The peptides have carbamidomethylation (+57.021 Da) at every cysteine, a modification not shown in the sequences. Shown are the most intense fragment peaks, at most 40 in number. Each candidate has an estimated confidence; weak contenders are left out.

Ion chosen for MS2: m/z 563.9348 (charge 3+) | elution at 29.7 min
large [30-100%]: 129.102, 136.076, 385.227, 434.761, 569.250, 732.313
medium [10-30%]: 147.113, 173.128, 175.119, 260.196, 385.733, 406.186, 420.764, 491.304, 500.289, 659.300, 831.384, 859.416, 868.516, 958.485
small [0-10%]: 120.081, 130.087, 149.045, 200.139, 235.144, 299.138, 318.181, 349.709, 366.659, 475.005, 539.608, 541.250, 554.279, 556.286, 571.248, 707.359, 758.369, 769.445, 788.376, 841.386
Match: SLKQEDSAVYYCAR
Chance of being right: 0.90
Mods: only the fixed ones
Elemental formula: C72H112N20O25S
Calculated monoisotopic mass: 1688.7828 Da
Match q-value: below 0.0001
Precursor neutral mass: 1688.783 Da
Order not fixed by the main ion series: S1-S7, C12-A13
Annotated peaks: 732.313 -> y5, 136.076 -> Imm-Y, 569.250 -> y4, 406.186 -> y3, 831.384 -> y6, 859.416 -> b8, 173.128 -> a2, 175.119 -> y1, 958.485 -> b9, 788.376 -> b7, 366.659 -> y5^2

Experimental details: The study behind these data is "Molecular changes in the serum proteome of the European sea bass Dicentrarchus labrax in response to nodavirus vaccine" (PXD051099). This one is from Dicentrarchus labrax. Sample details: material: blood serum. Proteolytic enzyme: trypsin. Tandem mass spectra were obtained on Orbitrap Exploris 480.